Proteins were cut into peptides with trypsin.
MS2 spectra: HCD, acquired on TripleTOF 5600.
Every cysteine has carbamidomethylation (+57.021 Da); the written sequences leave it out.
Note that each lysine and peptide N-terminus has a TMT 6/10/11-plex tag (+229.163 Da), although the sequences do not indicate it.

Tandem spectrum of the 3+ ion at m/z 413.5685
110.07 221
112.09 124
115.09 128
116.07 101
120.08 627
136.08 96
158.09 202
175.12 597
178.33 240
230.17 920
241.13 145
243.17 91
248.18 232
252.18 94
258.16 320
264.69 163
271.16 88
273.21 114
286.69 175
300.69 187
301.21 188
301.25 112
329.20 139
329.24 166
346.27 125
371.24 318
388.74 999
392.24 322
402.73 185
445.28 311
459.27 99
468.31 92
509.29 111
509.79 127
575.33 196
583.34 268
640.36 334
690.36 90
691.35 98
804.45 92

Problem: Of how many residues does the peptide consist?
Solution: It has 8 residues.

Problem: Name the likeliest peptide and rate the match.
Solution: VRN[+0.9840]GFLM[+15.9949]R
Match confidence: confident
Could also be: n/a

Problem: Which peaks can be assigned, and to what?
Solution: y1 (175.12), b1 (329.24), b2(2+) (243.17), b3(2+) (300.69), b4(2+) (329.20), b5 (804.45), b5(2+) (402.73), b6(2+) (459.27), y1-NH3 (158.09), y2-CH4SO (258.16), y3-CH4SO (371.24), y5-CH4SO (575.33), y6-CH4SO (690.36), b2-NH3 (468.31), b3-NH3 (583.34), b4-NH3 (640.36), a1 (301.25), prec-CH4SO(3+) (392.24), immonium R-NH3 (112.09), immonium F (120.08), cleaved tag (230.17)

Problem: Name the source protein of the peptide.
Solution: Collagen alpha-3(VI) chain (COL6A3, P12111), residues 2502 to 2509.

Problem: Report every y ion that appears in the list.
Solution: y1.